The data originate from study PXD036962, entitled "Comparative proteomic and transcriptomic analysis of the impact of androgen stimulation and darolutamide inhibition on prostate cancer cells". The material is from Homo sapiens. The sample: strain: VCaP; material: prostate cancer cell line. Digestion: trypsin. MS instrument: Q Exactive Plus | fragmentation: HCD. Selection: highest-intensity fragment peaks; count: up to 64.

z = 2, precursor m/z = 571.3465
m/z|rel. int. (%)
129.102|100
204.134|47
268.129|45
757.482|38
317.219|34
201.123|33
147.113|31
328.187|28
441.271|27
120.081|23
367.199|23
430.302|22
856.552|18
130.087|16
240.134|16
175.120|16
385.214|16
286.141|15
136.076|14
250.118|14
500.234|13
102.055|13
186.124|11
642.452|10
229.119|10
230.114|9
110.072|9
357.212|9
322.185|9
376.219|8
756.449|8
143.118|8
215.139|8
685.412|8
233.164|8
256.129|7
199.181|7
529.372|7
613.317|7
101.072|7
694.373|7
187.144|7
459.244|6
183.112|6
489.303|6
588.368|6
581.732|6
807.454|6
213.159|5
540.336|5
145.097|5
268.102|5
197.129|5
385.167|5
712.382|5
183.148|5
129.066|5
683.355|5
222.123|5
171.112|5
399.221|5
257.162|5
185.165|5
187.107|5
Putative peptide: [Formyl]-EKVDLVLLGK
Probability: 0.90
Mods: formylation on the N-terminus
Calculated mass: 1140.6754 Da
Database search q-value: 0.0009
Protein: Electron transfer flavoprotein subunit beta (ETFB, P38117)
Species: Homo sapiens
Interpreted peaks: 102.055 (imm E), 129.102 (y1-H2O), 130.087 (y1-NH3), 143.118 (internal LG-CO), 147.113 (y1), 171.112 (internal LG), 185.165 (internal LV-CO), 186.124 (y2-H2O), 187.107 (y2-NH3), 201.123 (internal DL-CO), 204.134 (y2), 213.159 (internal LV), 229.119 (internal DL), 268.129 (b2-H2O), 286.141 (b2), 317.219 (y3), 328.187 (internal VDL), 357.212 (a3), 367.199 (b3-H2O), 385.214 (b3), 430.302 (y4), 441.271 (internal DLVL), 500.234 (b4), 529.372 (y5), 613.317 (b5), 642.452 (y6), 694.373 (b6-H2O), 712.382 (b6), 757.482 (y7), 807.454 (b7-H2O), 856.552 (y8)